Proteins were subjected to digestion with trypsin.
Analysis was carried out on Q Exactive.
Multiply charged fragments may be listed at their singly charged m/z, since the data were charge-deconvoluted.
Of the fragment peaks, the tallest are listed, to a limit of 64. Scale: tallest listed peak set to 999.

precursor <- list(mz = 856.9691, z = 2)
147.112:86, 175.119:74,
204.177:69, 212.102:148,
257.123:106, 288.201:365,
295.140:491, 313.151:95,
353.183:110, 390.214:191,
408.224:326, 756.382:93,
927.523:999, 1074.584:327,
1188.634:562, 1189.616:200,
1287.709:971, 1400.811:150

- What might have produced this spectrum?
  NPTIVNFPITNVDLR
Reliability: 0.99

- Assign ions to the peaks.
  175.12: y1+; 212.10: b2+; 288.20: y2+; 295.14: b3-H2O+; 313.15: b3+; 408.22: b4-H2O+; 927.52: y8+; 1074.58: y9+; 1188.63: y10+; 1287.71: y11+; 1400.81: y12+